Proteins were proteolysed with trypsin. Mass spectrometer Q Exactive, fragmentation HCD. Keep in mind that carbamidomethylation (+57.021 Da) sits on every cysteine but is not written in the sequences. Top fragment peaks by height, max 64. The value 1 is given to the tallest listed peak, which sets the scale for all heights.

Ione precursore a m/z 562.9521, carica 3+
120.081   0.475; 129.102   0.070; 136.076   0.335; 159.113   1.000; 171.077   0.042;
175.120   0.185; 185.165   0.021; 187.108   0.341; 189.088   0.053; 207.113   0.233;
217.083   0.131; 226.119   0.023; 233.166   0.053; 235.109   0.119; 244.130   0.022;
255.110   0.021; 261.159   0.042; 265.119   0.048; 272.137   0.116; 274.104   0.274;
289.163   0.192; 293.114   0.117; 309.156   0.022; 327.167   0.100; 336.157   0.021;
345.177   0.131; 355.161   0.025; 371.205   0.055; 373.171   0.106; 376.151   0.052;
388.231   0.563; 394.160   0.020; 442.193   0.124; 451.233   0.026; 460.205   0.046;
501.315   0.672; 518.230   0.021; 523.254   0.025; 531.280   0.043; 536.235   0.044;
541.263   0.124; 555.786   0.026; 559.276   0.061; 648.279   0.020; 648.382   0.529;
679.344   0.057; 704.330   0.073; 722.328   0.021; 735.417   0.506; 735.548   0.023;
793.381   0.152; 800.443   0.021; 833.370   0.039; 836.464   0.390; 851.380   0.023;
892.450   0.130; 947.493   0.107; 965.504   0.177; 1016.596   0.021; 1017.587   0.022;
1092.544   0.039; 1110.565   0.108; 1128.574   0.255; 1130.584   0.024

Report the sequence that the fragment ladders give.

Precursor: m/z 562.9521; charge: 3+; neutral mass: 1685.834 Da.

Stepping through the y ions from the C-terminus, beginning from water plus a proton (19.018):
y1 175.120: +156.102 = R
y2 289.163: +114.043 = N
y3 388.231: +99.068 = V
y4 501.315: +113.084 = L/I
y5 648.382: +147.067 = F
y6 735.417: +87.035 = S
y7 836.464: +101.047 = T
y8 965.504: +129.040 = E
y9 1128.574: +163.070 = Y
MH+ exceeds the last y ion by 558.27, corresponding to a gap, left open

b ladder as read from the N-terminus, with a proton (1.007) as the base:
b2 187.108: +186.101 = maybe S + V; order not shown
b? 460.205: +273.097 = maybe C(+57.02) + L/I, or S + W; order not shown
b? 559.276: +99.071 = V
b? 851.380: +292.104 = maybe E + Y; order not shown

So far the sequence reads [186.101][273.097]VYETSFLVNR, with masses in place of the unread parts. L = Leu or Ile.

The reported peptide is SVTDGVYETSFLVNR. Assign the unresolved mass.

The gap of 186.101 is SV, calculated 186.100.
The gap of 273.097 is TDG, calculated 273.096.
Its calculated mass is 1685.826 Da, and the precursor gives 1685.834.

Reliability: 0.98
Ions assigned: y1 = 175.120 | y2 = 289.163 | y3 = 388.231 | y4 = 501.315 | y5 = 648.382 | y6 = 735.417 | y7 = 836.464 | y8 = 965.504 | y9 = 1128.574 | b2 = 187.108 | b5 = 460.205 | b6 = 559.276 | b8 = 851.380 | y2-NH3 = 272.137 | y3-NH3 = 371.205 | y8-H2O = 947.493 | y9-H2O = 1110.565 | y9-H2O++ = 555.786 | b5-H2O = 442.193 | b6-H2O = 541.263 | b7-H2O = 704.330 | b8-H2O = 833.370 | a2 = 159.113 | a6 = 531.280 | internal TS-H2O = 171.077 | internal TS = 189.088 | internal SF-CO = 207.113 | internal TD = 217.083 | internal FL-CO = 233.166 | internal SF = 235.109 | internal FL = 261.159 | internal YE-CO = 265.119 | internal TDG = 274.104 | internal YE = 293.114 | internal TSF = 336.157 | internal VTDG = 373.171 | internal YET-H2O = 376.151 | internal YET = 394.160 | immonium F = 120.081 | immonium Y = 136.076